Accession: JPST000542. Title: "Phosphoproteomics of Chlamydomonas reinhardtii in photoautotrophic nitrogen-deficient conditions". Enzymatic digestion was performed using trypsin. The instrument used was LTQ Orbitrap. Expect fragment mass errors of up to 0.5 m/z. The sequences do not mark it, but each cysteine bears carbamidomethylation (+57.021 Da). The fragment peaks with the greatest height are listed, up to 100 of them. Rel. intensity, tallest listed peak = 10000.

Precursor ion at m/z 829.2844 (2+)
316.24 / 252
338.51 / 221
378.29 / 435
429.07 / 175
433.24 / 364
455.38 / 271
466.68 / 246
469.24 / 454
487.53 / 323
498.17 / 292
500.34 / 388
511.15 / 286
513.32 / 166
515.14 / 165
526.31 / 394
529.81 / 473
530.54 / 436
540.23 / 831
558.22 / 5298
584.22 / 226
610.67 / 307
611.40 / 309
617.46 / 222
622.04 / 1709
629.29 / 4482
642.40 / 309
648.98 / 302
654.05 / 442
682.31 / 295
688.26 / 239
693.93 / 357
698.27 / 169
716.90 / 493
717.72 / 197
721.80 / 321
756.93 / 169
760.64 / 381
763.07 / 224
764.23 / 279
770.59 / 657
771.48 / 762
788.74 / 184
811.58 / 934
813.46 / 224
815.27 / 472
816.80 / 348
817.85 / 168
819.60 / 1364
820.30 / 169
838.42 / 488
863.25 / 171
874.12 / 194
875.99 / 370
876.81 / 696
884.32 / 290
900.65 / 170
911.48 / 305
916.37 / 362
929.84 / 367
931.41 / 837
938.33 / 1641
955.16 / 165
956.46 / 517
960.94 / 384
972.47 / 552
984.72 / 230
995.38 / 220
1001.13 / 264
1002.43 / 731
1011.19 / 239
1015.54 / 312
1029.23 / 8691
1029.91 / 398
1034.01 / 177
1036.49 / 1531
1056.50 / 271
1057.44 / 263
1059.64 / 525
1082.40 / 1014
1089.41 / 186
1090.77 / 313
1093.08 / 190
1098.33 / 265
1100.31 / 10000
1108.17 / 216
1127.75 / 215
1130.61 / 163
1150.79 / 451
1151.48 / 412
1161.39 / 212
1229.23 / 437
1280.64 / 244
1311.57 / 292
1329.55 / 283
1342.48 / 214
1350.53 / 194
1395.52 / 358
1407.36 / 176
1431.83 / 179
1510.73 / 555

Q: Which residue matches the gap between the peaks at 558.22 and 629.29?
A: The match is alanine (A): gap 71.07, residue mass 71.04.

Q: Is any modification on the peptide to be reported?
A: Yep: phosphorylation on T8.

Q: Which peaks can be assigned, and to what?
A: 316.24 [b3], 540.23 [b5-H2O], 558.22 [b5], 622.04 [y5], 629.29 [b6], 931.41 [y8-H3PO4], 938.33 [b9-H3PO4], 1002.43 [y9-H3PO4], 1011.19 [y8-H2O], 1029.23 [y8], 1036.49 [b9], 1082.40 [y9-H2O], 1100.31 [y9], 1151.48 [b10], 1342.48 [y11], 1395.52 [b12]

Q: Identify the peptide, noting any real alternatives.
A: AEDLEAPT[Phospho]EDEDDE (prob. 0.99)